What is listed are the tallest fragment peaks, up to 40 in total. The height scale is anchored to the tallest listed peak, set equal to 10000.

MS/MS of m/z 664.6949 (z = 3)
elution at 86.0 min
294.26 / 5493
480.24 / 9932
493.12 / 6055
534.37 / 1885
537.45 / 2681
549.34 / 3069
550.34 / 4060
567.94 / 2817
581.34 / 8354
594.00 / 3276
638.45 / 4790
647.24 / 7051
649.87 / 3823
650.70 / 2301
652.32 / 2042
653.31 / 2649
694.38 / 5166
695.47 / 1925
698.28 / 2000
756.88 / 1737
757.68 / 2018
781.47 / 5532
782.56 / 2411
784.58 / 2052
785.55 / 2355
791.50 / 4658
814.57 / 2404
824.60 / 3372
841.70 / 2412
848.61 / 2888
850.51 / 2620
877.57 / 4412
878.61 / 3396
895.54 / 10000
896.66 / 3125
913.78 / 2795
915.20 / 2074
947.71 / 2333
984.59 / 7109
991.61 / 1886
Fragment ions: 294.26: y2 +FK | 480.24: y4 +GE | 581.34: y5 +T | 694.38: y6 +L | 781.47: y7 +S | 895.54: y8 +N | 784.58: b7 | 984.59: b9 +EA | 493.12: b9^2+ | 549.34: b10^2+ +L | 649.87: b12^2+ +NS | 756.88: b14^2+ +LT | 785.55: b15^2+ +G | 698.28: y13^2+ or b13-NH3^2+ | 695.47: y6 isotope | 782.56: y7 isotope | 896.66: y8 isotope
Matches:
1. AVEK[Carbamidomethyl]LSVEALNSLTGEFK	30%
2. [Carbamidomethyl]-AVEKLSVEALNSLTGEFK	30%
3. AVE[Carbamidomethyl]KLSVEALNSLTGEFK	10%
Localization is not certain.

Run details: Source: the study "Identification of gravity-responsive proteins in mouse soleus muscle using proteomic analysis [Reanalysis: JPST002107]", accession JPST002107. organism=Mus musculus. The digestion used trypsin. Fragmentation was carried out by CID, with LTQ Orbitrap Elite as the instrument. Fragment m/z values are accurate only to about 0.5.